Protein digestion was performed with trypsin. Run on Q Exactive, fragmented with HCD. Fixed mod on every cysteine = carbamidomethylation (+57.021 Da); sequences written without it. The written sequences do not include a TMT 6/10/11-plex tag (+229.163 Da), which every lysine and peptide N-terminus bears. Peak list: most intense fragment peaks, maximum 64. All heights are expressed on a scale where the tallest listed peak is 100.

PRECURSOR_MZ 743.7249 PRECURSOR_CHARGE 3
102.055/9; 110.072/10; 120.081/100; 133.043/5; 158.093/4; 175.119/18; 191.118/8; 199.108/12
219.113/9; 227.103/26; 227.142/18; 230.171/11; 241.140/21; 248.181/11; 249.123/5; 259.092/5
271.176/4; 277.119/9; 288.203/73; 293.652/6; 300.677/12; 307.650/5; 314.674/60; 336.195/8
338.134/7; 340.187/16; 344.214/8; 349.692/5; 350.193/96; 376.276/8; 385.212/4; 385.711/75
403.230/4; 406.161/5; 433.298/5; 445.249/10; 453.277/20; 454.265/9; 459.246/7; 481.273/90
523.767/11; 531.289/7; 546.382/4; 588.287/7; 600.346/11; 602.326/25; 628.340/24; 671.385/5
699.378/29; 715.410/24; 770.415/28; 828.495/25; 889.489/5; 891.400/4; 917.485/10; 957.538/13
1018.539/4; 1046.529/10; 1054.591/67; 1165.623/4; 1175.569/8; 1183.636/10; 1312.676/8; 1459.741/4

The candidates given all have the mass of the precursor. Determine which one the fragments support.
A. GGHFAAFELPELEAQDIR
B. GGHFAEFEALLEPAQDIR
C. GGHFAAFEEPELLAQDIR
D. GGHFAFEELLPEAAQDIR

C
b and y ions matched: 21 for A, 15 for B, 27 for C and 12 for D.

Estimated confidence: 0.99
Peak assignments: E immonium 102.055, H immonium 110.072, F immonium 120.081, y1-NH3 158.093, y1 175.119, internal FA-CO 191.118, internal EP-CO 199.108, internal FA 219.113, internal EP 227.103, intact tag 230.171, b3++ 241.140, internal FE-CO 249.123, internal EE 259.092, y2-NH3 271.176, internal FE 277.119, y2 288.203, b4++ 314.674, internal PEL 340.187, b2 344.214, y6-NH3++ 349.692, b5++ 350.193, b6++ 385.711, y3 403.230, internal FEE 406.161, a3 453.277, b7++ 459.246, b3 481.273, b8++ 523.767, y4 531.289, b9++ 588.287, a4 600.346, y5 602.326, b4 628.340, a5 671.385, b5 699.378, y6 715.410, b6 770.415, y7 828.495, a7 889.489, b7 917.485, y8 957.538, b8 1046.529, y9 1054.591, y10-H2O 1165.623, b9 1175.569, y10 1183.636, y11 1312.676, y12 1459.741